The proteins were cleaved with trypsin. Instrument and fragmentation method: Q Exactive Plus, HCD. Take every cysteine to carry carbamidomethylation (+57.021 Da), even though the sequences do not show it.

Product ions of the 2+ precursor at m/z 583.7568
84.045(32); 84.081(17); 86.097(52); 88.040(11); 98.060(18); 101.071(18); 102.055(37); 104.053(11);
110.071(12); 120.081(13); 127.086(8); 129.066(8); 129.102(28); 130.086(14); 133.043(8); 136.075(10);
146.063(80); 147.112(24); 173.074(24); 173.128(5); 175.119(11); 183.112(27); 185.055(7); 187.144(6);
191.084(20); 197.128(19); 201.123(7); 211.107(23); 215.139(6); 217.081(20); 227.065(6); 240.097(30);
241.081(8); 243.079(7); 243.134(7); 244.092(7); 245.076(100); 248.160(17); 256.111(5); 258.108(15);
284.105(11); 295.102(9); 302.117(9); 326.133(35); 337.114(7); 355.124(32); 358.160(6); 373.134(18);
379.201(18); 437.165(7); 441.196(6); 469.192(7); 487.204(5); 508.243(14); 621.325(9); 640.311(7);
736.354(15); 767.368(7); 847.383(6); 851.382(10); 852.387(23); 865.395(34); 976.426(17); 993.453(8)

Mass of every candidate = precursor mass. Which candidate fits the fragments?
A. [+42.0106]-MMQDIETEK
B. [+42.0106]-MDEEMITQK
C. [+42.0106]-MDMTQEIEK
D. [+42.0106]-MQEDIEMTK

Answer: D

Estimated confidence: 85%
Fragment annotation: y1 147.11, y2 248.16, y3 379.20, y4 508.24, y5 621.33, y6 736.35, y7 865.40, y8 993.45, b2 302.12, y1-H2O 129.10, y1-NH3 130.09, y7-H2O 847.38, y8-NH3 976.43, b2-H2O 284.11, a1 146.06, internal QED-H2O 355.12, internal EDI 358.16, internal QED 373.13, internal EDIE 487.20, immonium E-H2O 84.05, immonium K-NH3 84.08, immonium L/I 86.10, immonium D 88.04, immonium Q 101.07, immonium E 102.06, immonium M 104.05